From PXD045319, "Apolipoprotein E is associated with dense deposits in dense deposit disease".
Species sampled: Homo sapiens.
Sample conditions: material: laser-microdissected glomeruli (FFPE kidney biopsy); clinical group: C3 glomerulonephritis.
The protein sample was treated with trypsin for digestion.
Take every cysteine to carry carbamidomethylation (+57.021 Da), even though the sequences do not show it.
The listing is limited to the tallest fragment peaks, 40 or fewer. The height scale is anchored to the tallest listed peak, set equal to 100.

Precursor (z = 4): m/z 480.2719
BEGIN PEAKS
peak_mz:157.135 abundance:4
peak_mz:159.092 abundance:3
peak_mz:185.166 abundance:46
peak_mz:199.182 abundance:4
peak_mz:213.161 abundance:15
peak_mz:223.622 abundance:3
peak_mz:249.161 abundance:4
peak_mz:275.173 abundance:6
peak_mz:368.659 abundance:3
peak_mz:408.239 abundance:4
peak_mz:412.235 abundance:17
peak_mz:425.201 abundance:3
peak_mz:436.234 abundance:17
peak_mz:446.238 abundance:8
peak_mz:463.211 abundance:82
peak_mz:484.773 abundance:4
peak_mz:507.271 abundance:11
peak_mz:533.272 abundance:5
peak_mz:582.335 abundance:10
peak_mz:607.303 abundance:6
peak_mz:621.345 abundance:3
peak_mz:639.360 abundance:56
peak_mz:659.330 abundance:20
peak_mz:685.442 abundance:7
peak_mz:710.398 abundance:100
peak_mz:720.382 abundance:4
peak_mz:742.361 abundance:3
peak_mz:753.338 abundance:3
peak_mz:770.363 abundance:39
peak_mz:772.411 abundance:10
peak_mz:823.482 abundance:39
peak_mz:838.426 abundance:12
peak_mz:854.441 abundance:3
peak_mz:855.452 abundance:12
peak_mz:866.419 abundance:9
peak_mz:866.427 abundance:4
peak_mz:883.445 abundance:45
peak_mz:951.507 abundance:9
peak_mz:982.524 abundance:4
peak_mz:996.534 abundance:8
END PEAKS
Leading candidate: VLYLHNNQLLAGGLHAGK
How sure: firm
Runners-up: n/a
Mods: none | Formula: C87H140N26O23 | Calculated mass: 1917.0585 Da | Precursor mass error: +0.0 ppm | Cleavages seen: 8 of 17 | Protein: Interleukin-36 receptor antagonist protein (IL36RN, Q9UBH0) | Species: Homo sapiens | Measured neutral mass: 1917.058 Da | Order not shown by the fragments: V1-L2, Y3-Q8, G13-L14, A16-K18
Assigned peaks:
- 185.166: a2
- 213.161: b2
- 275.173: y3
- 412.235: y4
- 582.335: y6
- 639.360: y7
- 710.398: y8
- 823.482: y9
- 982.524: b8